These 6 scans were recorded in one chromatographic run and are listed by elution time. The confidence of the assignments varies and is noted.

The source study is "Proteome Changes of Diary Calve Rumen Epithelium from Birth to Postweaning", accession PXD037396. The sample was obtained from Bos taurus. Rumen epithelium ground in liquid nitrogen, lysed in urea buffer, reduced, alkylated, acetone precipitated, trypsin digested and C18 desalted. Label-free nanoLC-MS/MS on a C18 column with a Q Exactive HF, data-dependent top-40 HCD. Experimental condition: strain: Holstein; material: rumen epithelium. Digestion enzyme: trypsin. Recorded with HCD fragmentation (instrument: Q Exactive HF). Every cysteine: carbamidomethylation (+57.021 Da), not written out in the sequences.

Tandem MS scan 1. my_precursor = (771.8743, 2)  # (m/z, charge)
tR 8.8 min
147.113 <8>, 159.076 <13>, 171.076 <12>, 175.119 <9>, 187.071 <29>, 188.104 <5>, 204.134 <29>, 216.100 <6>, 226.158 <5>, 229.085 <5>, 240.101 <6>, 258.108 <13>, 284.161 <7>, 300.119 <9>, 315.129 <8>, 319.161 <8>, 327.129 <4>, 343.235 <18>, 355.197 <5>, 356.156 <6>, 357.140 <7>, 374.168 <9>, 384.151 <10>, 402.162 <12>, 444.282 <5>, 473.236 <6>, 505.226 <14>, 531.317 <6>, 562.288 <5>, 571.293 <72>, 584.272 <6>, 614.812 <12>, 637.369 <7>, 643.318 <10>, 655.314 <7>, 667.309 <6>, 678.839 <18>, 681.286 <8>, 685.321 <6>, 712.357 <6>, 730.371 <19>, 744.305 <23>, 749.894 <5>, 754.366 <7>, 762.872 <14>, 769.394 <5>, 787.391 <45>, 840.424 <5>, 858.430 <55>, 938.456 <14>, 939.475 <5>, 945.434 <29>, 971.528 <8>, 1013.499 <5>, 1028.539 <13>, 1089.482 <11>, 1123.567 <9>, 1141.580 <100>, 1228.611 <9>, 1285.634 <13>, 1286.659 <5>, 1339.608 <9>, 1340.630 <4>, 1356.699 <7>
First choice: GEAGSP[+15.9949]GIAGPKGEDGK
ID confidence: very likely
Molecular formula: C63H103N19O26; Theoretical neutral mass: 1541.7322 Da; Share of listed intensity explained: 72%; Measured neutral mass: 1541.734 Da
Peak assignments: 1141.580 = y12, 571.293 = y12^2, 858.430 = y9, 787.391 = y8, 204.134 = y2, 187.071 = b2, 730.371 = y7, 678.839 = y15^2, 505.226 = y5, 762.872 = prec-H2O^2, 159.076 = a2, 258.108 = b3, 1028.539 = y11, 1285.634 = y14, 171.076 = internal P[+15.9949]G, 402.162 = b5, 614.812 = y13^2, 384.151 = b5-H2O, 643.318 = y14^2, 1339.608 = b15, 1228.611 = y13, 1123.567 = y12-H2O, 374.168 = a5, 319.161 = y3, 315.129 = b4, 147.113 = y1, 284.161 = internal P[+15.9949]GI, 667.309 = b8-H2O, 216.100 = internal AGS, 685.321 = b8, 712.357 = y7-H2O, 240.101 = b3-H2O, 840.424 = y9-H2O, 355.197 = internal P[+15.9949]GIA, 562.288 = y12-H2O^2

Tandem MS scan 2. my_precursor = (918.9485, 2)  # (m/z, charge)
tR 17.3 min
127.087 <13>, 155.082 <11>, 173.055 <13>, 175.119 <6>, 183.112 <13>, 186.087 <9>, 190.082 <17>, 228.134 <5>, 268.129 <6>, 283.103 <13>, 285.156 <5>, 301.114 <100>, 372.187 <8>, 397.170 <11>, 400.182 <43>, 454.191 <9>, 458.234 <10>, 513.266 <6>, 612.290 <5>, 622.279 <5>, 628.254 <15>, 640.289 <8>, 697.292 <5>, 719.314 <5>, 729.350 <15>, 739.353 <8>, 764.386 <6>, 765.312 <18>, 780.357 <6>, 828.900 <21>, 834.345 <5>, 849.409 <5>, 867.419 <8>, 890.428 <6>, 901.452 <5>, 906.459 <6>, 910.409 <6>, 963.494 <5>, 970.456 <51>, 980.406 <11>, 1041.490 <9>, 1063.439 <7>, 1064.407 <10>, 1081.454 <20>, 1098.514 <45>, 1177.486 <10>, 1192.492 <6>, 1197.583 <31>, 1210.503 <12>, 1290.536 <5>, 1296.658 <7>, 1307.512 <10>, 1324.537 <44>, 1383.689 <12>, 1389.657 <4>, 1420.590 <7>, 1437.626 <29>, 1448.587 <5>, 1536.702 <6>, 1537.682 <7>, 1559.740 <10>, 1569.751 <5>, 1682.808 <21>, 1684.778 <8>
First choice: GPP[+15.9949]GESVVGAP[+15.9949]GAP[+15.9949]GTPGER
ID confidence: toss-up
Measured neutral mass: 1835.882 Da
Peak assignments: 970.456 = y10, 1098.514 = y12, 1197.583 = y13, 1682.808 = y18, 729.350 = y7, 127.087 = a2, 1383.689 = y15, 397.170 = internal PP[+15.9949]GE, 155.082 = b2, 458.234 = y4, 454.191 = b5, 1041.490 = y11, 739.353 = b8, 867.419 = b10, 640.289 = b7, 1296.658 = y14, 910.409 = prec-NH3^2, 268.129 = b3, 890.428 = y19^2, 175.119 = y1, 849.409 = b10-H2O, 228.134 = internal VGA, 1569.751 = y17, 622.279 = b7-H2O

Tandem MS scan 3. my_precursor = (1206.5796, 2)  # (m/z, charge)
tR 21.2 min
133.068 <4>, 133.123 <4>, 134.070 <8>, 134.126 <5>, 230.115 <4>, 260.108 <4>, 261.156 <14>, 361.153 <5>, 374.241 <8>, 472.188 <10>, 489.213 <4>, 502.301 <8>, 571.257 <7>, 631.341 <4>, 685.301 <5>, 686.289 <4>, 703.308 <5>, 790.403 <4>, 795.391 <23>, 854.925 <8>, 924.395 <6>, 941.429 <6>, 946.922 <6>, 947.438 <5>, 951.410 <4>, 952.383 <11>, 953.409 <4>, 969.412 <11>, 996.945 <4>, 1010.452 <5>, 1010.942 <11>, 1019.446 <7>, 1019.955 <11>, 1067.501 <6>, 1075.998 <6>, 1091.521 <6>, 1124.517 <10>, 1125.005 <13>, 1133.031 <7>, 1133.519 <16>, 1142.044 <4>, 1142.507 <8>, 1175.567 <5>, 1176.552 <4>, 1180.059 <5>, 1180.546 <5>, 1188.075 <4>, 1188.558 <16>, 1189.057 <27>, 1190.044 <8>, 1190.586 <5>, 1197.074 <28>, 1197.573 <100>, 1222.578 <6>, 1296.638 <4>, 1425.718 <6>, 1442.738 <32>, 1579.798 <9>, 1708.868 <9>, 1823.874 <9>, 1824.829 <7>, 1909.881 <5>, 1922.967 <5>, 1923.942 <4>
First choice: QTMQVDEHPRPQTTMEQLNK selected as M+1
ID confidence: near certain
Molecular formula: C99H163N31O35S2; Theoretical neutral mass: 2410.1369 Da; Share of listed intensity explained: 70%; Measured neutral mass: 2411.145 Da (M+1 peak)
Peak assignments: 1197.573 = prec-NH3^2, 1442.738 = y12, 1197.074 = prec-H2O^2, 1133.519 = y19-NH3^2, 261.156 = y2, 969.412 = b8, 952.383 = b8-NH3, 1010.942 = b17-NH3^2, 1019.955 = b17^2 iso1, 1124.517 = b19-NH3^2, 472.188 = b4-NH3, 1579.798 = y13, 1823.874 = y15, 1708.868 = y14, 502.301 = y4, 854.925 = y14^2, 374.241 = y3, 1133.031 = b19^2, 1019.446 = b17^2, 571.257 = b5-NH3, 1222.578 = b10, 1425.718 = y12-NH3, 1067.501 = b18-NH3^2, 1091.521 = y18^2, 1075.998 = b18^2, 946.922 = b16-NH3^2, 361.153 = b3, 1909.881 = b16, 703.308 = b6, 1922.967 = y16, 1010.452 = b17-H2O^2, 947.438 = y8-NH3, 685.301 = b6-H2O, 631.341 = y5, 489.213 = b4, 951.410 = b8-H2O, 230.115 = b2, 686.289 = b6-NH3, 260.108 = internal MQ, 790.403 = y13^2, 1142.044 = y19^2

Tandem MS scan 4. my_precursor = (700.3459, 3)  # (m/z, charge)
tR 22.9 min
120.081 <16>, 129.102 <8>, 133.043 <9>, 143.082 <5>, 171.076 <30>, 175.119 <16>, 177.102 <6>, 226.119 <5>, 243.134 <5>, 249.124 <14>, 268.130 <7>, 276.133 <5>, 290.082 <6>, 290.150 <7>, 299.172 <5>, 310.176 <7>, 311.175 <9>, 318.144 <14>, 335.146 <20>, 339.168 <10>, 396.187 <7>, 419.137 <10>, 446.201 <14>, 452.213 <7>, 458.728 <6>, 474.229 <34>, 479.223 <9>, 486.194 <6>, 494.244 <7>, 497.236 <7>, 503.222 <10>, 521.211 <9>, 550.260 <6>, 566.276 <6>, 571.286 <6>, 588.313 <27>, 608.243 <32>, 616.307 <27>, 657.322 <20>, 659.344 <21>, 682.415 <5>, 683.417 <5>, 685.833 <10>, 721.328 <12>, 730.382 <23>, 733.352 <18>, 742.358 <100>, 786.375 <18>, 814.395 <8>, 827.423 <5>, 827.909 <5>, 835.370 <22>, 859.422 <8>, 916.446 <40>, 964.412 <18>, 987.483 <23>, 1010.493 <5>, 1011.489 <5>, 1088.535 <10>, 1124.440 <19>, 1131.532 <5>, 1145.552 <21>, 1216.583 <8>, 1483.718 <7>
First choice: GLM[+15.9949]GPKGEPGAAGIPGEPGSPGK with a sodium ion in place of a proton (+21.982 Da); the site is not settled
ID confidence: long shot
Measured neutral mass: 2098.016 Da
Peak assignments: 657.322 = y15^2, 786.375 = b8, 318.144 = b3, 1088.535 = y12, 814.395 = y18^2, 129.102 = y1-H2O, 1216.583 = y14, 290.150 = a3, 497.236 = b11-H2O^2, 571.286 = y13-H2O^2, 1011.489 = b11, 827.909 = b18^2

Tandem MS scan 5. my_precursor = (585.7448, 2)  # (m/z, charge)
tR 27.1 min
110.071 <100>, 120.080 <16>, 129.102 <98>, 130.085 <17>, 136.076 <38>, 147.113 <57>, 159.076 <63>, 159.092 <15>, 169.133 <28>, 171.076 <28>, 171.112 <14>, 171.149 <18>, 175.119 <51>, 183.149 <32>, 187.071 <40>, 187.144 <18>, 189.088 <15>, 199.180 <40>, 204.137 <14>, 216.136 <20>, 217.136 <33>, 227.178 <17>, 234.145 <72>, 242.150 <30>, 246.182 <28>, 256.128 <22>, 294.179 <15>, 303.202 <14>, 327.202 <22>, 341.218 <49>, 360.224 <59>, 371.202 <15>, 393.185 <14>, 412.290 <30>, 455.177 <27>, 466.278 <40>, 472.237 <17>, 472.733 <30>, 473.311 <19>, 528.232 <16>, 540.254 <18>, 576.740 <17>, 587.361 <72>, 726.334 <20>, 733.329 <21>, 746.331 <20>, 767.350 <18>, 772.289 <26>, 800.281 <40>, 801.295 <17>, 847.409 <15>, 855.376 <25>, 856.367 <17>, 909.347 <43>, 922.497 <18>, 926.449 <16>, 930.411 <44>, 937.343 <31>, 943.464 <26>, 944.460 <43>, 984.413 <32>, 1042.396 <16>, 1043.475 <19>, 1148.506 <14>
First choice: unknown
Measured neutral mass: 1169.475 Da

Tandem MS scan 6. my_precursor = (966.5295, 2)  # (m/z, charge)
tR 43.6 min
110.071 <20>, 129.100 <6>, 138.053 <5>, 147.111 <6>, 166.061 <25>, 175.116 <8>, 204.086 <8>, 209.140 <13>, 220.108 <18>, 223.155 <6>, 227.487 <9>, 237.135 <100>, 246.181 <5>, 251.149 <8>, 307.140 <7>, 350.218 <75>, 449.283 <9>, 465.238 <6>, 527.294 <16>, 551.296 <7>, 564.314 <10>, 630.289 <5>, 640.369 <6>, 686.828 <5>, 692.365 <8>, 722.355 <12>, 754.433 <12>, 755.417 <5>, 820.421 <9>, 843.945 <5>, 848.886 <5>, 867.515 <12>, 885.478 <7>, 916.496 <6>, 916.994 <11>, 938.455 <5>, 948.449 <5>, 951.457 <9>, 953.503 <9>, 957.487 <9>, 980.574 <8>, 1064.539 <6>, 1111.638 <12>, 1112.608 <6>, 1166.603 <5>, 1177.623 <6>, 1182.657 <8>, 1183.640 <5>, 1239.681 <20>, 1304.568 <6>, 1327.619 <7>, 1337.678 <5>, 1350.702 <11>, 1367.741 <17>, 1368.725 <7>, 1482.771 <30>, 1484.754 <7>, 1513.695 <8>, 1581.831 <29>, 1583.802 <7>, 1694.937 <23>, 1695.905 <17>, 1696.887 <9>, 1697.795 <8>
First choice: VHLVDQGAMLLNISGHVK selected as M+1
ID confidence: near certain
Molecular formula: C85H143N25O24S; Theoretical neutral mass: 1930.0459 Da; Share of listed intensity explained: 67%; Measured neutral mass: 1931.044 Da (M+1 peak)
Peak assignments: 237.135 = b2, 350.218 = b3, 1482.771 = y14, 1581.831 = y15, 1694.937 = y16, 1239.681 = y12, 110.071 = imm. H, 1367.741 = y13, 527.294 = y5, 209.140 = a2, 1111.638 = y10, 867.515 = y8, 754.433 = y7, 916.994 = y17^2 iso1, 1350.702 = y13-NH3, 564.314 = b5, 449.283 = b4, 820.421 = b8, 951.457 = b9, 251.149 = internal HL, 692.365 = b6, 980.574 = y9, 1182.657 = y11, 129.100 = y1-H2O, 1177.623 = b11, 640.369 = y6, 1064.539 = b10, 916.496 = y17^2, 147.111 = y1, 223.155 = internal HL-CO, 246.181 = y2